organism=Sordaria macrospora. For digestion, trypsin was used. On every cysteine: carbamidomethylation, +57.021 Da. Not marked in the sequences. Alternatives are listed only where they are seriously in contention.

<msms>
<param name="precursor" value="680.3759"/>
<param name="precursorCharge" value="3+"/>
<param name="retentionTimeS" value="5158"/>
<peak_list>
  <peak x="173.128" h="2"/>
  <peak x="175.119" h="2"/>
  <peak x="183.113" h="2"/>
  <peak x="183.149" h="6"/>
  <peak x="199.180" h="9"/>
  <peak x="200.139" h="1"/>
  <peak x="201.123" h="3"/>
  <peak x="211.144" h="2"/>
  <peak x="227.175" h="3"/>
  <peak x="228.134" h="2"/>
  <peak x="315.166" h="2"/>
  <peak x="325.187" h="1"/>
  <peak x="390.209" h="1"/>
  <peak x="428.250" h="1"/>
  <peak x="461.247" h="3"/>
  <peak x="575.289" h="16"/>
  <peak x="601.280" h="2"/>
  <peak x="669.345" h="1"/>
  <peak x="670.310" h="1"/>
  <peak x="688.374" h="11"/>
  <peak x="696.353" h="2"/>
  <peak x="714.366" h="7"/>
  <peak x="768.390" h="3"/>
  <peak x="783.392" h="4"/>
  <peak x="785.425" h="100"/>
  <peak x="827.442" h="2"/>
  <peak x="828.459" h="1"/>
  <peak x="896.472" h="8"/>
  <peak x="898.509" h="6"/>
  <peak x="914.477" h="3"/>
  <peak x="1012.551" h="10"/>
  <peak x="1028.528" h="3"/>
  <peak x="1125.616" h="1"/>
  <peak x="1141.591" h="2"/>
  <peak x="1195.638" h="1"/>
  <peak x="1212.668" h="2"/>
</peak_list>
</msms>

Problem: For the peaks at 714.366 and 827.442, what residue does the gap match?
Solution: Gap 113.076: leucine or isoleucine (L/I), residue mass 113.084.

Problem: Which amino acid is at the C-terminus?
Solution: Arginine, R.

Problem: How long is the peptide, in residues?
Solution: Peptide length = 19 residues.

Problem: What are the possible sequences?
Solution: {"LLGESDVLSLNLPLNANTR": 0.99}

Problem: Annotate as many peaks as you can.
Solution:
int LS-CO: 173.128
y1+: 175.119
int LS-H2O: 183.113
int LP-CO: 183.149
a2+: 199.180
int LN-CO: 200.139
int LS: 201.123
int LP: 211.144
b2+: 227.175
int LN: 228.134
int SLN: 315.166
int NLP: 325.187
y3+: 390.209
int LSLN: 428.250
y4+: 461.247
y5+: 575.289
y6+: 688.374
b7-H2O+: 696.353
b7+: 714.366
y7+: 785.425
b8+: 827.442
b9-H2O+: 896.472
y8+: 898.509
b9+: 914.477
y9+: 1012.551
y11-NH3+: 1195.638
y11+: 1212.668

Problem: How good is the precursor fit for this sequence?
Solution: The error is 0.0 ppm, given a calculated m/z of 680.3759.

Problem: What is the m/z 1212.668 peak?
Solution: m/z 1212.668, ion y11+, the last 11 residues (SLNLPLNANTR), charge 1+.

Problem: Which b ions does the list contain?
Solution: b2, b7, b8 and b9.